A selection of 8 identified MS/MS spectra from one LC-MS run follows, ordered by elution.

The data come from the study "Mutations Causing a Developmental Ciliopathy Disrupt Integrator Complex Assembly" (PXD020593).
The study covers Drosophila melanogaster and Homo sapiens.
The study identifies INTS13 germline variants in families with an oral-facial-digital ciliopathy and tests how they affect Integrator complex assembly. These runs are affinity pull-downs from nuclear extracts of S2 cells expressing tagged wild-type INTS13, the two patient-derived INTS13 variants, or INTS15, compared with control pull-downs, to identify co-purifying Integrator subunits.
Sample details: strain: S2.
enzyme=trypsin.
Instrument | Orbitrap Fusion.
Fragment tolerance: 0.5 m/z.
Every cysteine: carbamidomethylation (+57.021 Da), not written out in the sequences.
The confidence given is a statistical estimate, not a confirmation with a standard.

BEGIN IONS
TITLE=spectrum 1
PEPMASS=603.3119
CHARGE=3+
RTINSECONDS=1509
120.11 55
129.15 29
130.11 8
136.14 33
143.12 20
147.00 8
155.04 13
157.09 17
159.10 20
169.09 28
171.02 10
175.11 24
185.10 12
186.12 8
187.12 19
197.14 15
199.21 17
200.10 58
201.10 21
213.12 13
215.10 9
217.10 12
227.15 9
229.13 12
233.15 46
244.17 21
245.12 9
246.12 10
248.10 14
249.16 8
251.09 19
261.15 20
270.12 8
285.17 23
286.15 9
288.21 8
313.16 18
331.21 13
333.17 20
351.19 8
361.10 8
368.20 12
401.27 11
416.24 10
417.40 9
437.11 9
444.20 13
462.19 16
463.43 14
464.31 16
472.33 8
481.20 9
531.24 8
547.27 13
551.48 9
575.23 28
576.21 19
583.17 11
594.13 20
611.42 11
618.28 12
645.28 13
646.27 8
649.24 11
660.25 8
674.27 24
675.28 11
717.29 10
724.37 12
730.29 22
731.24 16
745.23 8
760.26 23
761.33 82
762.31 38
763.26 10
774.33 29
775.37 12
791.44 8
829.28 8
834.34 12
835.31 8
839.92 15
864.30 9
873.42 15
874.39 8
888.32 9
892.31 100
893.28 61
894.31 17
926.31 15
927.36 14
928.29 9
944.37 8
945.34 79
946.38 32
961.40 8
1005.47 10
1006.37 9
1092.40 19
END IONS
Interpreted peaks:
120.11 → F immonium
129.15 → y1-H2O
147.00 → y1
227.15 → y2-NH3
244.17 → y2
248.10 → b2
333.17 → a3
361.10 → b3
531.24 → y4
618.28 → y5
717.29 → b6 or y6
724.37 → y13++
864.30 → b7
873.42 → y8
874.39 → y8 isotope
944.37 → y9
Candidates, best first:
1) SCLIENFAVGVSMRPK | 99%
PTMs: only the fixed ones
Elemental formula: C78H130N22O23S2
Theoretical neutral mass: 1806.9121 Da
Explained intensity: 14%
Cleavages seen: 8 of 15
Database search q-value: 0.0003
Neutral mass: 1806.914 Da

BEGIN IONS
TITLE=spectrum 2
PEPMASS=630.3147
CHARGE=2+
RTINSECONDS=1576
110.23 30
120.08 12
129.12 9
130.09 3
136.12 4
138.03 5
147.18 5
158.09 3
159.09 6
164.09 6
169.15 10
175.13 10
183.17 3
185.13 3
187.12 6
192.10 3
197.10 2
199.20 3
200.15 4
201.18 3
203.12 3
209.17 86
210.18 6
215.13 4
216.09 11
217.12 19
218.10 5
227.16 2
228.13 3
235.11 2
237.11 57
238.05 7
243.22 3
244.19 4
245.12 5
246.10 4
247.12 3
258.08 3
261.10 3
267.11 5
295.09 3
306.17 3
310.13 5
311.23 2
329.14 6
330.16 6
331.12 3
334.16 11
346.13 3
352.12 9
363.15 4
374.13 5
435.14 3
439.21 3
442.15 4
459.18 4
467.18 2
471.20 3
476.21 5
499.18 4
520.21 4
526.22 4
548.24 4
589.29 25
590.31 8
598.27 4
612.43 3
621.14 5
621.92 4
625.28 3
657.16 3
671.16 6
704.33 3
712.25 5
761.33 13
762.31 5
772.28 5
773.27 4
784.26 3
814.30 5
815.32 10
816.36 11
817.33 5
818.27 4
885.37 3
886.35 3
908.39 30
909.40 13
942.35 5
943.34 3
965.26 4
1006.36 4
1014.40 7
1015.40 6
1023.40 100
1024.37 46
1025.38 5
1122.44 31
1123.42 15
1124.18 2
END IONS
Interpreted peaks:
120.08 → F immonium
175.13 → y1
209.17 → a2
237.11 → b2
306.17 → y2
334.16 → b3-H2O
346.13 → y3-NH3
352.12 → b3
363.15 → y3
459.18 → y4-NH3
471.20 → a4
476.21 → y4
499.18 → b4
589.29 → y5
590.31 → y5 isotope
671.16 → b6
704.33 → y6
761.33 → y7
762.31 → y7 isotope
784.26 → b7
908.39 → y8
909.40 → y8 isotope
1023.40 → y9
1024.37 → y9 isotope
1122.44 → y10
1123.42 → y10 isotope
Candidates, best first:
1) HVDFGDILGMR | 99%
PTMs: none
Elemental formula: C55H86N16O16S
Theoretical neutral mass: 1258.6128 Da
Explained intensity: 58%
Cleavages seen: 10 of 10
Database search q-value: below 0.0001
Neutral mass: 1258.615 Da

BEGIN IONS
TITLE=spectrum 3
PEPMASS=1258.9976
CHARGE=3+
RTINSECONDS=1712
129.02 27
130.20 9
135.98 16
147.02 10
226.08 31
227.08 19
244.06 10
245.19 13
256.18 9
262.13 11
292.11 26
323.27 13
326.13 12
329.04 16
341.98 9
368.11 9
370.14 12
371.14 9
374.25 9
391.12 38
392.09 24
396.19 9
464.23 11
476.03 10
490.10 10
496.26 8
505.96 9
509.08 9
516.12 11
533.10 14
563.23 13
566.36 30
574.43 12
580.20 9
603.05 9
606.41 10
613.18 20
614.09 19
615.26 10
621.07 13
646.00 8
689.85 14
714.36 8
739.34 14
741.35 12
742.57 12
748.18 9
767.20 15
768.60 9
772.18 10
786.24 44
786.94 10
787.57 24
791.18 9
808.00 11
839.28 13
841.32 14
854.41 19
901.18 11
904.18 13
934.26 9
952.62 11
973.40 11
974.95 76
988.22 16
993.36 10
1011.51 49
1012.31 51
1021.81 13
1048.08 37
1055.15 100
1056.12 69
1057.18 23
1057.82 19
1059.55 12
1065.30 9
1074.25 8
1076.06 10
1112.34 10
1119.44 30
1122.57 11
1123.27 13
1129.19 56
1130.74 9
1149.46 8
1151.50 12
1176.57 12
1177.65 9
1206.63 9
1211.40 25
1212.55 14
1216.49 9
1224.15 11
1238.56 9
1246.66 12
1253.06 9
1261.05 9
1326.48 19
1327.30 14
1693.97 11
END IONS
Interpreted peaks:
129.02 → y1-H2O
135.98 → Y immonium
147.02 → y1
244.06 → y2-H2O
262.13 → y2
292.11 → b2
391.12 → y3 or b3
490.10 → y4
606.41 → y11++
689.85 → b12++
739.34 → b13++
786.24 → y7
1011.51 → y9
1048.08 → b19++
1129.19 → y32+++ or b32+++
1149.46 → y22++
1151.50 → b10
1224.15 → b23-H2O++
1253.06 → precursor-H2O+++
Candidates, best first:
1) YKVPDGYKAEQVVSQLSSDGVLTVSIPKPQAVEDK | 90%
PTMs: none
Elemental formula: C168H272N42O56
Theoretical neutral mass: 3773.9727 Da
Explained intensity: 24%
Cleavages seen: 11 of 34
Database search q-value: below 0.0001
Neutral mass: 3773.971 Da

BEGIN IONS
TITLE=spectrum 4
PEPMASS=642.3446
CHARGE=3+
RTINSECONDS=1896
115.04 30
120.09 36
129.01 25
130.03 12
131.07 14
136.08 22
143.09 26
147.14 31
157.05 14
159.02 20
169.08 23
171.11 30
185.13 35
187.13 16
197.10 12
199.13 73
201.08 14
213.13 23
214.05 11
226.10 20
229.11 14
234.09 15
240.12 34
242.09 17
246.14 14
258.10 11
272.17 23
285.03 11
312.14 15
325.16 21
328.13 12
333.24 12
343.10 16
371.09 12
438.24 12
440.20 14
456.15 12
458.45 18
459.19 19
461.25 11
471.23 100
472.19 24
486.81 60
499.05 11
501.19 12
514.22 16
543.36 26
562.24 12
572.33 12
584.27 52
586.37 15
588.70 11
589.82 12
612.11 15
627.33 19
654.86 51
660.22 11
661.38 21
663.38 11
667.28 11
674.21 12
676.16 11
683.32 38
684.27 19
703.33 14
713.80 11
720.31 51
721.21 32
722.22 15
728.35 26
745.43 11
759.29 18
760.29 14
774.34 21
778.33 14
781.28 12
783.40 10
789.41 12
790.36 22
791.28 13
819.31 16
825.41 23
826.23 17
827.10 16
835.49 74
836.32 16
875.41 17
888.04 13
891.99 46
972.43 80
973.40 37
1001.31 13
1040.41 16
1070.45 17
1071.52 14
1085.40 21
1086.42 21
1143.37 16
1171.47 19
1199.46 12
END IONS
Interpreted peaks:
115.04 → a2
120.09 → F immonium
143.09 → b2
147.14 → y1
229.11 → y2-NH3
246.14 → y2
371.09 → b4
456.15 → y9++
471.23 → y5
472.19 → y5 isotope
572.33 → b10++
584.27 → y6
586.37 → y11++
654.86 → y12++
683.32 → y7
684.27 → y7 isotope
728.35 → y13++ or b13++
835.49 → y15++
891.99 → y16++
1040.41 → y10
1143.37 → b10
1171.47 → y11
Candidates, best first:
1) AAIDVFHMEEVVLPGAVK | 99%
PTMs: none
Elemental formula: C88H141N21O25S
Theoretical neutral mass: 1924.0128 Da
Explained intensity: 31%
Cleavages seen: 13 of 17
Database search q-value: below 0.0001
Neutral mass: 1924.012 Da

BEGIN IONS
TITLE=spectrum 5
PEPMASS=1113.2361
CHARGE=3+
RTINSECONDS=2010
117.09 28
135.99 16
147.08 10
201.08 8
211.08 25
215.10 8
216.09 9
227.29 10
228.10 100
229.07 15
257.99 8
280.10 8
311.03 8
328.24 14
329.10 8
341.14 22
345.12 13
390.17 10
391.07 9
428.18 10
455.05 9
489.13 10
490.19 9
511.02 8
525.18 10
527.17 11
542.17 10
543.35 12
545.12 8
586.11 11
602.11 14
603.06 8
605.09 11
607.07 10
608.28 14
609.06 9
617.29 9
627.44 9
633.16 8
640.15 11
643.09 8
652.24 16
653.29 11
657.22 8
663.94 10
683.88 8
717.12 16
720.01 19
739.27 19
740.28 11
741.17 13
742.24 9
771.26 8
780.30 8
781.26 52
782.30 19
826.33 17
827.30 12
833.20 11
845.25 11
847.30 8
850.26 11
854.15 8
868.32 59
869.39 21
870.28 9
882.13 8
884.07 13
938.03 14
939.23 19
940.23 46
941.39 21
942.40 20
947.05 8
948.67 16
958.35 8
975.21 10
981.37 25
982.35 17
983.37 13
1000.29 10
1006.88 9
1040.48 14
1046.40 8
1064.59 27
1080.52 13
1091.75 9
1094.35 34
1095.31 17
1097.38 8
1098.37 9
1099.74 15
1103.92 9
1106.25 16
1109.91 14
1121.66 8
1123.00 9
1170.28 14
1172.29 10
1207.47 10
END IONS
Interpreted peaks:
147.08 → y1
228.10 → b2
341.14 → b3
428.18 → b4
525.18 → b5-NH3
542.17 → b5
739.27 → b7-NH3
740.28 → b7-NH3 isotope
780.30 → y21+++
781.26 → y7
782.30 → y7 isotope
850.26 → b15++ or y8-H2O
868.32 → y8
869.39 → y8 isotope
884.07 → y16++
981.37 → y9
1094.35 → y10
1095.31 → y10 isotope
1098.37 → b10
Candidates, best first:
1) VQLSNTLQDVLSICQSNDDILLSPGEHTIK | 98%
PTMs: only the fixed ones
Elemental formula: C142H237N39O51S
Theoretical neutral mass: 3336.6871 Da
Explained intensity: 32%
Cleavages seen: 12 of 29
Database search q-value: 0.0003
Neutral mass: 3336.686 Da

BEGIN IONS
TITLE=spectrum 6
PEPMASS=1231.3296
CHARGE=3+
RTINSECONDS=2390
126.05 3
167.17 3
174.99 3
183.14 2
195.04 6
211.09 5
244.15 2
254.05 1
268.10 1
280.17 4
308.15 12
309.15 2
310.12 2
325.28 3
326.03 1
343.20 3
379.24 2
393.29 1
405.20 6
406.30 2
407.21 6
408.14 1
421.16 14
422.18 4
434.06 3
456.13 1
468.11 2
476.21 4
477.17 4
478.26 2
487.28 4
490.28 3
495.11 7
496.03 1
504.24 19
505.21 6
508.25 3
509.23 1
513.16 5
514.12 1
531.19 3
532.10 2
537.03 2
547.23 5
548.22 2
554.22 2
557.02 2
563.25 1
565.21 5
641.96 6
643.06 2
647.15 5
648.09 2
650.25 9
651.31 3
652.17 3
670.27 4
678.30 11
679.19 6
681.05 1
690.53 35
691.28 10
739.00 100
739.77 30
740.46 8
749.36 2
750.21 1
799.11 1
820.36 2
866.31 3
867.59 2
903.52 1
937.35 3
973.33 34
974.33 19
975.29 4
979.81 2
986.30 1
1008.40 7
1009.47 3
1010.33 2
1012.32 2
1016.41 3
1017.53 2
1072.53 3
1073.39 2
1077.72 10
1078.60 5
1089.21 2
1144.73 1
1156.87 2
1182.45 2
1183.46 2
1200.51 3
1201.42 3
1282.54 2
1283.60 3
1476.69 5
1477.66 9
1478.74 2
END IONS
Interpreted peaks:
174.99 → y1
487.28 → y8++
513.16 → b6-H2O
514.12 → b6-H2O isotope
531.19 → b6
641.96 → y11++
690.53 → y12++
739.00 → y13++
973.33 → y8
974.33 → y8 isotope
1072.53 → y9
1073.39 → y9 isotope
1077.72 → y20++
1200.51 → b12
1201.42 → b12 isotope
1476.69 → y13
Candidates, best first:
1) STPSSAPPTCTLPVAAPPILSGLPPPLVPQTPFIDR | 90%
PTMs: only the fixed ones
Elemental formula: C169H271N41O49S
Theoretical neutral mass: 3690.9695 Da
Explained intensity: 42%
Cleavages seen: 9 of 35
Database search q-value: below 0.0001
Neutral mass: 3690.967 Da

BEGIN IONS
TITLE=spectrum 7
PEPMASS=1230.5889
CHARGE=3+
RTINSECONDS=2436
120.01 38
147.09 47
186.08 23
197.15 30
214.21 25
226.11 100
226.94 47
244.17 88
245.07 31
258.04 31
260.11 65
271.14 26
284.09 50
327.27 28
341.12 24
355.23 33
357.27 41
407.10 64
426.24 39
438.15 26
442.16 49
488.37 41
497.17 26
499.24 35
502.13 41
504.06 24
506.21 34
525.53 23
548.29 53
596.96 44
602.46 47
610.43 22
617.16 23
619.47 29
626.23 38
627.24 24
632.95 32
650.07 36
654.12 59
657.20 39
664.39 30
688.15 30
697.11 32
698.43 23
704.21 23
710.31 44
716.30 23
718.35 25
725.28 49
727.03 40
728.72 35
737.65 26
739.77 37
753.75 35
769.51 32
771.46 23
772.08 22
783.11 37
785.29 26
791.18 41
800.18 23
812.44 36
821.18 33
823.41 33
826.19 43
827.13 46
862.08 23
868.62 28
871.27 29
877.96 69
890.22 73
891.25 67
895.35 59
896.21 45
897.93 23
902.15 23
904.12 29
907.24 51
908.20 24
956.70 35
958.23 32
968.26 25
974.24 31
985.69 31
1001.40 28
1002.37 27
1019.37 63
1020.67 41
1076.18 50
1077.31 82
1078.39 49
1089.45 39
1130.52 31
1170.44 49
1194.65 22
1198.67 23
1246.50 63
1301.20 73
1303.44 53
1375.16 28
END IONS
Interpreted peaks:
120.01 → F immonium
147.09 → y1
260.11 → y2
497.17 → a5
654.12 → b6
718.35 → y6
725.28 → b7
771.46 → b15++
890.22 → y8
895.35 → b9-H2O
968.26 → y19++
1001.40 → y9-H2O
1019.37 → y9
1170.44 → b12
1246.50 → y12
1303.44 → y13
Candidates, best first:
1) LGEPQEATSSAVELENVGFSDLLGGLGEGDDDDLLK | 90%
PTMs: none
Elemental formula: C157H249N39O63
Theoretical neutral mass: 3688.7479 Da
Explained intensity: 19%
Cleavages seen: 12 of 35
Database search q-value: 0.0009
Neutral mass: 3688.745 Da

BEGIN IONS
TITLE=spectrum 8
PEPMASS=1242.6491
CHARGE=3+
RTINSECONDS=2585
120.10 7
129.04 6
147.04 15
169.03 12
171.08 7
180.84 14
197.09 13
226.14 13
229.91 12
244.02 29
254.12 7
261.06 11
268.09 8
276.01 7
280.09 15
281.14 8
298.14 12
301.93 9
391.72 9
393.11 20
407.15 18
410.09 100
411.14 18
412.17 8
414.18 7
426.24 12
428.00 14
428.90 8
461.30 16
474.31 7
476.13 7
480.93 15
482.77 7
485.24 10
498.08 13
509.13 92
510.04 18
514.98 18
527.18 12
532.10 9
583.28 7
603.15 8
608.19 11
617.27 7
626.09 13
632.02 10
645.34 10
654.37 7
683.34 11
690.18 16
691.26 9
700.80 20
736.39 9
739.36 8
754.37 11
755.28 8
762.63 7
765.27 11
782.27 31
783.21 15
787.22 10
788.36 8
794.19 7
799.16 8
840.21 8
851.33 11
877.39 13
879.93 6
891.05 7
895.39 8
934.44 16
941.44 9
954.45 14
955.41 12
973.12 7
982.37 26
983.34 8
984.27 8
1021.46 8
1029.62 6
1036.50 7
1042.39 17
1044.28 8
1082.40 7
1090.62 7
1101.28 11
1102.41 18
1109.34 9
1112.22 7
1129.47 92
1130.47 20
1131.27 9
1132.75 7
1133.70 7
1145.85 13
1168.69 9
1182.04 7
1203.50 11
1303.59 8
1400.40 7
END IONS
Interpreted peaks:
129.04 → y1-H2O
147.04 → y1
229.91 → b2
244.02 → y2-NH3
261.06 → y2
410.09 → b4-H2O or y8++
428.00 → b4
461.30 → y4
509.13 → b5-H2O
510.04 → b5-H2O isotope
527.18 → b5
532.10 → y5
603.15 → y6
690.18 → y7
691.26 → y7 isotope
700.80 → y14++
1021.46 → b10-NH3
1042.39 → b21++
1109.34 → b11
1303.59 → y13
Candidates, best first:
1) DNPTVPVTTLAGLTSTSDLLSELPVADSLQSAASLNK | 90%
PTMs: none
Elemental formula: C160H269N41O60
Theoretical neutral mass: 3724.9258 Da
Explained intensity: 32%
Cleavages seen: 13 of 36
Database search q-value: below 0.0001
Neutral mass: 3724.925 Da